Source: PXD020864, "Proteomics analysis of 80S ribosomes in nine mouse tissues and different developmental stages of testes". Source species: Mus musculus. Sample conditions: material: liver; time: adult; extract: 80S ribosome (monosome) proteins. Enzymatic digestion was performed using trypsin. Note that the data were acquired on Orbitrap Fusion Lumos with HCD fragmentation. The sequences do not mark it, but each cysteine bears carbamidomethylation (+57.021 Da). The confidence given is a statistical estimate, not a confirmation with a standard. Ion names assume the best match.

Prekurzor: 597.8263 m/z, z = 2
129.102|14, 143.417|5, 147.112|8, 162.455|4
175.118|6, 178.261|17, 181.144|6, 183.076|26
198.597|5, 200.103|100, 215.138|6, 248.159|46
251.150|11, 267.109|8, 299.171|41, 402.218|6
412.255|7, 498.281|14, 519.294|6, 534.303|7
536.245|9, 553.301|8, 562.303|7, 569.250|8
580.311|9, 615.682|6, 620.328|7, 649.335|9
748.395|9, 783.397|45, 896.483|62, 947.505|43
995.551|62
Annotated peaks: 147.11 [y1], 248.16 [y2], 519.29 [y4], 620.33 [y5], 783.40 [y6], 896.48 [y7], 995.55 [y8], 498.28 [y8++], 562.30 [y9++], 200.10 [b2], 299.17 [b3], 412.26 [b4], 947.51 [b8], 129.10 [y1-H2O], 553.30 [y9-H2O++], 183.08 [b2-NH3], 534.30 [int. IYTR], 536.25 [int. YTRN[Deamidated]]
Best match: AQVIYTRN[Deamidated]TK, 0.99
Calculated monoisotopic mass: 1193.6404 Da
Precursor error: -2.0 ppm
Matched intensity: 82%
Organism: Mus musculus
Stretches of unproven order: R7-N8